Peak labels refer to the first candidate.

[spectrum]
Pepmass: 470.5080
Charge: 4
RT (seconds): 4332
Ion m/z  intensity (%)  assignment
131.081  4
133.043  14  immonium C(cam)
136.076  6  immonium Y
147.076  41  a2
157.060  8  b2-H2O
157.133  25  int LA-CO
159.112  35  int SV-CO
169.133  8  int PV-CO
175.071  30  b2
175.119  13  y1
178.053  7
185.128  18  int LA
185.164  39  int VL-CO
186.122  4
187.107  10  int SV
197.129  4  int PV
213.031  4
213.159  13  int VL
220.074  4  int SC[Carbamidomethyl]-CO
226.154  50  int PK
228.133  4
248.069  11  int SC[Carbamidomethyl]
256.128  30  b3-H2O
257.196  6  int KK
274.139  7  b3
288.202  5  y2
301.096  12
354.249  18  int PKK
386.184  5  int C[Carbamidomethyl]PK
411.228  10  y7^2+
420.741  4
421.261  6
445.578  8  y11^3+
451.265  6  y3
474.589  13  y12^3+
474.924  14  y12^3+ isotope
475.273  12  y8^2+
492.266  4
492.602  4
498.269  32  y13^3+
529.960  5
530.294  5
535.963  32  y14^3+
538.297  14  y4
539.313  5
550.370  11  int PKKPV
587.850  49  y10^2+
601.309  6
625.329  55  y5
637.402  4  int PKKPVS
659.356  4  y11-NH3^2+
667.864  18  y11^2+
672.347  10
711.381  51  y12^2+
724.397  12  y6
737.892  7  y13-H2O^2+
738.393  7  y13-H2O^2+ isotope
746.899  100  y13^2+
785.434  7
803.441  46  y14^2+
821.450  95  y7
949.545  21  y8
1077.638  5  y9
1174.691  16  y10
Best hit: SSVLASC[Carbamidomethyl]PKKPVSSYLR (confident)
PTMs: carbamidomethylation on C7
Theoretical neutral mass: 1878.0033 Da
Explained intensity: 92%
Bond coverage: 15 of 16
Source protein: Transcription factor A, mitochondrial (TFAM, Q00059)
Location: 43-59
Organism: Homo sapiens
Termini: one end was not made by the enzyme
Order taken from the database: none

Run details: The study covers Homo sapiens and Mus musculus. Protein cleavage by trypsin. Instrument used: Q Exactive.